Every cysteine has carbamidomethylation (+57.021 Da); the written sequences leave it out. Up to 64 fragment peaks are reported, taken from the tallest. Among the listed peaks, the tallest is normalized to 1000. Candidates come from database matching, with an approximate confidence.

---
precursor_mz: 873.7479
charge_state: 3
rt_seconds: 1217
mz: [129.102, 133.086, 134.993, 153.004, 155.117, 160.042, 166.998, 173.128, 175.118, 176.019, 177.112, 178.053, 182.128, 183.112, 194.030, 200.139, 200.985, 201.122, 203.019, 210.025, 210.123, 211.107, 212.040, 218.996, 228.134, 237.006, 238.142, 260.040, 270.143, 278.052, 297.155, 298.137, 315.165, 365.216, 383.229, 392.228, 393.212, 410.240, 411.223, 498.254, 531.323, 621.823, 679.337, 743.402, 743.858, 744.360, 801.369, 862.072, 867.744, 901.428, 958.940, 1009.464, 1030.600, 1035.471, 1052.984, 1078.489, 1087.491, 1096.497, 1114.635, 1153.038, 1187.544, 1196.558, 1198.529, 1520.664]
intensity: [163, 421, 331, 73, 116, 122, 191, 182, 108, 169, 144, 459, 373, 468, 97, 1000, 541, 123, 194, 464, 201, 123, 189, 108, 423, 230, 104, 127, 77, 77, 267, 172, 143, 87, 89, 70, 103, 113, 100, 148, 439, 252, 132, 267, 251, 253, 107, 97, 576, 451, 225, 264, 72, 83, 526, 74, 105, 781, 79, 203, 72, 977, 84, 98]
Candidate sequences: {"QVSLSSTDSLDEDRVDEPDVLGSR": 0.99}
PTMs: none
Formula: C106H175N31O46
Matched intensity: 62%
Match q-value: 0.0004
Protein match: Telomerase-binding protein EST1A (Smg6, P61406)
Protein's organism: Mus musculus
Precursor neutral mass: 2618.222 Da
Residues whose order the peaks leave open: Q1-V2, S9-L10, R14-E17, P18-D19, V20-S23
Assignments: 200.14 [a2]; 1196.56 [y22^2]; 1096.50 [y20^2]; 867.74 [p-18^3]; 1052.98 [y19^2]; 183.11 [int SL-18]; 901.43 [y16^2]; 531.32 [y5]; 228.13 [b2]; 297.16 [b3-18]; 743.40 [y7]; 1009.46 [y18^2]; 744.36 [y13^2 isotope]; 621.82 [y11^2]; 743.86 [y13^2]; 958.94 [y17^2]; 1153.04 [y21^2]; 210.12 [b2-18]; 173.13 [int SL-28]; 298.14 [b3-17]; 498.25 [b5-17]; 315.17 [b3]; 679.34 [y12^2]; 211.11 [b2-17]; 201.12 [int SL]; 410.24 [b4-18]; 175.12 [y1]; 801.37 [y14^2]; 1087.49 [y20-18^2]; 411.22 [b4-17]; 1187.54 [y22-18^2]

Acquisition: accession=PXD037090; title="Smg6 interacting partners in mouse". Source species: Mus musculus. Conditions of this sample: material: testis lysate; treatment: immunoprecipitation with anti-SMG6. The sample was digested using trypsin. Acquisition details: instrument LTQ Orbitrap Elite, fragmentation HCD.